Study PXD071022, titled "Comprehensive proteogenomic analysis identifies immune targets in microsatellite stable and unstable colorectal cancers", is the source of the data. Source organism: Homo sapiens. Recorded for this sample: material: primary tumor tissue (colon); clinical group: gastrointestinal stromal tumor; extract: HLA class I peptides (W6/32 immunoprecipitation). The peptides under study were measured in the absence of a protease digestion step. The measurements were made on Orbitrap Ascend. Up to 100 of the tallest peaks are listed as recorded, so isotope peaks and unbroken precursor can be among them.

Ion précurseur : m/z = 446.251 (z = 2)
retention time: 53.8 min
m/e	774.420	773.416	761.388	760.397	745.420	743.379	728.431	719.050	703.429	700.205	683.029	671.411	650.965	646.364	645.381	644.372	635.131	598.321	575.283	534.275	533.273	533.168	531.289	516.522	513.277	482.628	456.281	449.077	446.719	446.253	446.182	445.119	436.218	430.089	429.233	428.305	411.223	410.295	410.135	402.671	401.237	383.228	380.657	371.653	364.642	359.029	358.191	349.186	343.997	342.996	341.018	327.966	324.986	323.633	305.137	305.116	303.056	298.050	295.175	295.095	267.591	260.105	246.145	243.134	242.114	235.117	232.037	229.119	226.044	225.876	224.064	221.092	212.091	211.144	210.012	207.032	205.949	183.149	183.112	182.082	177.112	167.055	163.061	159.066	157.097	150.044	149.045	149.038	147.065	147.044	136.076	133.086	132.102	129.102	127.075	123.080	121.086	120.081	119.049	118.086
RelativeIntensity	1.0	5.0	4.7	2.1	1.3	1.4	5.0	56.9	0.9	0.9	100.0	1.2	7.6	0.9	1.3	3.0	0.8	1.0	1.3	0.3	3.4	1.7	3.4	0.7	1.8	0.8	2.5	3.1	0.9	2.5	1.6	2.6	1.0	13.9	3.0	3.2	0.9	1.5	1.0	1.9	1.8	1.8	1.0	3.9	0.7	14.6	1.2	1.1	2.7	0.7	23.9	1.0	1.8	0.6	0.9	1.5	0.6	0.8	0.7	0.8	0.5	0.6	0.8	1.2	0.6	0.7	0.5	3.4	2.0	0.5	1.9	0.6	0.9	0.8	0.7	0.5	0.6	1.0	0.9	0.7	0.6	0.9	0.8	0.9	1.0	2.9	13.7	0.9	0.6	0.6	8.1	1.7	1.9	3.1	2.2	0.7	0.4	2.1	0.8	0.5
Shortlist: {"YGSKPLNI": 0.90}
Mods: none
Formula: C41H66N10O12
Matched intensity: 9%
Backbone bonds with an ion: 6 of 7
Source protein: Cytoplasmic FMR1-interacting protein 2 (CYFIP2, Q96F07)
Position in protein: 913-920
Taxon: Homo sapiens
Measured neutral mass: 890.487 Da
Ions assigned:
* 132.102 = y1
* 136.076 = imm. Y
* 221.092 = b2
* 229.119 = y2-NH3
* 246.145 = y2
* 436.218 = b4
* 446.253 = precursor^2
* 456.281 = y4
* 533.273 = b5
* 534.275 = b5 iso1
* 671.411 = y6
* 728.431 = y7
* 743.379 = b7-NH3
* 760.397 = b7